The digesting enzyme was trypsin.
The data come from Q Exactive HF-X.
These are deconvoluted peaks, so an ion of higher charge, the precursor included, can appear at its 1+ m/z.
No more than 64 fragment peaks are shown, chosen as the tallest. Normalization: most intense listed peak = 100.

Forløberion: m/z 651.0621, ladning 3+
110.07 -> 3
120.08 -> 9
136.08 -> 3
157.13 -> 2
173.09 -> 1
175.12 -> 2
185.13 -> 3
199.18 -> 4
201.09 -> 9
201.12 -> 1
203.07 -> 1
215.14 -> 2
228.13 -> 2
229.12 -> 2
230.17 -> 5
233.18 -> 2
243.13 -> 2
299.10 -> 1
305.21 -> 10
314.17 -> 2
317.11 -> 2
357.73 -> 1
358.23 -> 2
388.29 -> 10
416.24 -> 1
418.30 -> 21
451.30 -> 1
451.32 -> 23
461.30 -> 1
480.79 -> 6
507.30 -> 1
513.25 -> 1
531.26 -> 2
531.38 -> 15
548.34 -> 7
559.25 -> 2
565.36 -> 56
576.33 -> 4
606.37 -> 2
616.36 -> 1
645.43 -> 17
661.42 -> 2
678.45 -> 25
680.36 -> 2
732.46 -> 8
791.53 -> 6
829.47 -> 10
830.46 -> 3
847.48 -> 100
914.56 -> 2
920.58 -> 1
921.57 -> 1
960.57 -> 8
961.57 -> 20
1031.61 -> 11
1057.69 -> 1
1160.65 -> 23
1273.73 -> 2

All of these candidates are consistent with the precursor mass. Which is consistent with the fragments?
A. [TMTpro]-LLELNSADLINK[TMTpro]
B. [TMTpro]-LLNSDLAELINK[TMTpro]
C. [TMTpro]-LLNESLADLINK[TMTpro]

B fits best.

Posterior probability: 99%
Ions assigned: 451.32 (y1), 565.36 (y2), 678.45 (y3), 791.53 (y4), 920.58 (y5), 418.30 (b1), 531.38 (b2), 645.43 (b3), 732.46 (b4), 847.48 (b5), 960.57 (b6), 1031.61 (b7), 1160.65 (b8), 1273.73 (b9), 548.34 (y2-17), 661.42 (y3-17), 829.47 (b5-18), 830.46 (b5-17), 157.13 (int. LA-28), 173.09 (int. AE-28), 185.13 (int. LA), 201.09 (int. AE), 201.12 (int. DL-28), 203.07 (int. SD), 215.14 (int. EL-28), 228.13 (int. LN), 229.12 (int. DL), 243.13 (int. EL), 299.10 (int. NSD-18), 314.17 (int. LAE), 317.11 (int. NSD), 305.21 (whole tag)